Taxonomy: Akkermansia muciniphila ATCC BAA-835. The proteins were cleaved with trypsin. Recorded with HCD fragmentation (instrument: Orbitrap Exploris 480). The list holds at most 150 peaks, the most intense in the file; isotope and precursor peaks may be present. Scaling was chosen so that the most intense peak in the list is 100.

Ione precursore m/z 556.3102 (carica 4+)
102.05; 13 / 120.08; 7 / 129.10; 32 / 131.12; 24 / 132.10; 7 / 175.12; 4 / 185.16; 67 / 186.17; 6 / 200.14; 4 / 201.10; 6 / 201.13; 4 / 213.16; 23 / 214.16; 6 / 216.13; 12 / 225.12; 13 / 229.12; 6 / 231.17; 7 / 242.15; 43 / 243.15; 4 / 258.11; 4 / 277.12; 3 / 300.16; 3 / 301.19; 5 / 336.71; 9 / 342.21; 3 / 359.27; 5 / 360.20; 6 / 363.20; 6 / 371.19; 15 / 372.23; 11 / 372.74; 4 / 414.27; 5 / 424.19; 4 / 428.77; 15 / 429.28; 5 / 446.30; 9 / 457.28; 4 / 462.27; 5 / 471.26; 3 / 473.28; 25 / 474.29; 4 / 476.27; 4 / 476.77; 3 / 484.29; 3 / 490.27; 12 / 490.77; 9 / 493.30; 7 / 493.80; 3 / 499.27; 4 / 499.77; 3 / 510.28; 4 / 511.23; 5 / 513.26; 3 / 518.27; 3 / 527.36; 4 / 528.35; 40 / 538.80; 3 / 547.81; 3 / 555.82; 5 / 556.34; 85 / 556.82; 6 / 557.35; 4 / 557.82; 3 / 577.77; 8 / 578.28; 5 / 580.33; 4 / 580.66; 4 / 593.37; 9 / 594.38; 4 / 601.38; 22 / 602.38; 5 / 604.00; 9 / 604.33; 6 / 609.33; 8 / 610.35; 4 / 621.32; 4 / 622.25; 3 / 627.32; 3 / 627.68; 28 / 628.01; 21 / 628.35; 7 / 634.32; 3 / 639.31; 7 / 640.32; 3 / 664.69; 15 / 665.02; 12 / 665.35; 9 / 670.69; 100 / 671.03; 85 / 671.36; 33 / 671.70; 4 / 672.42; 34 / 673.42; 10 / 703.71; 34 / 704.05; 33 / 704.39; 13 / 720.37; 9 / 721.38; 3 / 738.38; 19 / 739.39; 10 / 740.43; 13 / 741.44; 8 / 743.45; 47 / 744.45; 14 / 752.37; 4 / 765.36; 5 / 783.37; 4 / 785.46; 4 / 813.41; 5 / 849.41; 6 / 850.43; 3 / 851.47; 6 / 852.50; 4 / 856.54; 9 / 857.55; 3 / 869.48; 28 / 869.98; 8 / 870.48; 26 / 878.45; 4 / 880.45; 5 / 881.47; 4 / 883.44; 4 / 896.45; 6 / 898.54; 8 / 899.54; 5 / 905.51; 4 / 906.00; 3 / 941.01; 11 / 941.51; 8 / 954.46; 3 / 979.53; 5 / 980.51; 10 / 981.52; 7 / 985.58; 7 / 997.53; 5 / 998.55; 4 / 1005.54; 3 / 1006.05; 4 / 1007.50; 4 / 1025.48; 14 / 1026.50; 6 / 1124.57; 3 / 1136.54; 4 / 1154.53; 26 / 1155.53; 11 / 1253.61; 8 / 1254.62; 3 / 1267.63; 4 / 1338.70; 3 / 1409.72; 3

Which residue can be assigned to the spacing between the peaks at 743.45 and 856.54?
Subtraction gives 113.09, which matches the residue mass of leucine or isoleucine (L/I) (113.08).

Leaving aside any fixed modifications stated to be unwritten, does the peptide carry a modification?
None.

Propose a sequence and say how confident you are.
1. IVEAAPREELEEIAAKLNAR [99%]

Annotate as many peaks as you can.
immonium E = 102.05, y1 = 175.12, a2 = 185.16, a2 M+1 = 186.17, int AK = 200.14, int VE-CO = 201.13, b2 = 213.16, int VE = 229.12, y5 2+ = 301.19, y6 2+ = 336.71, b3 = 342.21, y3 = 360.20, int VEAA = 371.19, y7 2+ = 372.23, y7 2+ M+1 = 372.74, y8 2+ = 428.77, y8 2+ M+1 = 429.28, y4 = 473.28, y4 M+1 = 474.29, y9-H2O 2+ = 484.29, y9 2+ = 493.30, y9 2+ M+1 = 493.80, y15 3+ = 580.33, y15 3+ M+1 = 580.66, y5 = 601.38, y5 M+1 = 602.38, y16 3+ = 604.00, y16 3+ M+1 = 604.33, y17 3+ = 627.68, y17 3+ M+1 = 628.01, y17 3+ M+2 = 628.35, y18 3+ = 670.69, y18 3+ M+1 = 671.03, y18 3+ M+2 = 671.36, y6 = 672.42, y6 M+1 = 673.42, y19 3+ = 703.71, y19 3+ M+1 = 704.05, y19 3+ M+2 = 704.39, y7 = 743.45, y7 M+1 = 744.45, y8 = 856.54, y8 M+1 = 857.55, y16 2+ = 905.51, y17 2+ = 941.01, y17 2+ M+1 = 941.51, b18-NH3 2+ = 980.51, y9 = 985.58, y18 2+ = 1005.54, y18 2+ M+1 = 1006.05

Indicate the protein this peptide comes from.
Protein translocase subunit SecA (secA, B2UPV6), residues 67 to 86.

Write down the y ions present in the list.
y1, y3, y4, y5, y6, y7, y8, y9, y15, y16, y17, y18 and y19.

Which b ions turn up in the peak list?
b2 and b3.

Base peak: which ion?
The signal at m/z 670.69 is annotated y18 3+: the last 18 residues (EAAPREELEEIAAKLNAR), charge 3+.